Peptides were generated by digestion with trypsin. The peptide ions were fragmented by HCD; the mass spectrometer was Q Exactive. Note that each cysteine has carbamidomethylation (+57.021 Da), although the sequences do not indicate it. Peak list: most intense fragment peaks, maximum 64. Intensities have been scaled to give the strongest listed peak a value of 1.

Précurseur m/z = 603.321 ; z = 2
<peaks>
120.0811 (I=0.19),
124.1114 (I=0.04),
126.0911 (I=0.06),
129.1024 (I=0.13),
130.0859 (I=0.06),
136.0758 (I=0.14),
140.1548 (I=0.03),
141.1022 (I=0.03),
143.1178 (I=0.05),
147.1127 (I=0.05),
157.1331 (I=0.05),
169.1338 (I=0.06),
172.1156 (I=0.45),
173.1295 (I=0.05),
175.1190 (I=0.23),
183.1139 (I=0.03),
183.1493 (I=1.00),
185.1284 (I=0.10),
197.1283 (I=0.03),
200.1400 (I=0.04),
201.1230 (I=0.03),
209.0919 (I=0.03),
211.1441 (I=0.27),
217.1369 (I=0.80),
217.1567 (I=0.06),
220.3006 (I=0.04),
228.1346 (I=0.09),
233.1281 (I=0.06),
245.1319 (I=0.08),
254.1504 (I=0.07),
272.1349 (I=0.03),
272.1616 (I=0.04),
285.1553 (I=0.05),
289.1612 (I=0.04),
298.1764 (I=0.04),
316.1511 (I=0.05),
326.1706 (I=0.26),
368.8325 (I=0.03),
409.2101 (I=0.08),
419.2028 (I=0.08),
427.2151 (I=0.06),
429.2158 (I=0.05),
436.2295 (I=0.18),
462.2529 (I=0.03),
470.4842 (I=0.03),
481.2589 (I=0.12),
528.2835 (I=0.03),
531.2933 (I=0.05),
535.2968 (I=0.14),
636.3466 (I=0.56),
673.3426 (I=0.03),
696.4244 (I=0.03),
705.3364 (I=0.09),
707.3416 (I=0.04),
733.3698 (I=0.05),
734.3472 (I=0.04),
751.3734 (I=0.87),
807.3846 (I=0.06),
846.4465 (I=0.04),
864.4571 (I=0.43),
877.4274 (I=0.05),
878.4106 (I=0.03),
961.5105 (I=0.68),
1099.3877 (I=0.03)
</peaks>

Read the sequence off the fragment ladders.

Precursor m/z = 603.321, charge = 2+, neutral mass = 1204.627 Da.

In the y series, reading runs from the C-terminus and begins at water plus a proton (19.018):
y1 175.1190: +156.1012 = R
y2 289.1612: +114.0422 = N
y3 436.2295: +147.0683 = F
y4 535.2968: +99.0673 = V
y5 636.3466: +101.0498 = T
y6 751.3734: +115.0268 = D
y7 864.4571: +113.0837 = L/I
y8 961.5105: +97.0534 = P
Subtract the last y ion from the whole peptide (MH+): 244.12 = a gap, perhaps F + P, or L/I + M

Result: <244.12>PLDTVFNR, incomplete where a mass is shown. I and L are not distinguished.

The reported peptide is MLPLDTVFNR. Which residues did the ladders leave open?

- ML: calculated 244.125, observed 244.12
Its calculated mass is 1204.627 Da, and the precursor gives 1204.627.

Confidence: secure
Peak annotations: y(1) at 175.1190, y(2) at 289.1612, y(3) at 436.2295, y(4) at 535.2968, y(5) at 636.3466, y(6) at 751.3734, y(7) at 864.4571, y(8) at 961.5105, y(8)²⁺ at 481.2589, b(2) at 245.1319, y(2)-NH3 at 272.1349, y(3)-NH3 at 419.2028, y(6)-H2O at 733.3698, y(6)-NH3 at 734.3472, y(7)-H2O at 846.4465, a(2) at 217.1369, internal-TV-CO at 173.1295, internal-TV-H2O at 183.1139, internal-LP-CO at 183.1493, internal-TV at 201.1230, internal-LP at 211.1441, internal-DTV at 316.1511, internal-PLD at 326.1706, imm(F) at 120.0811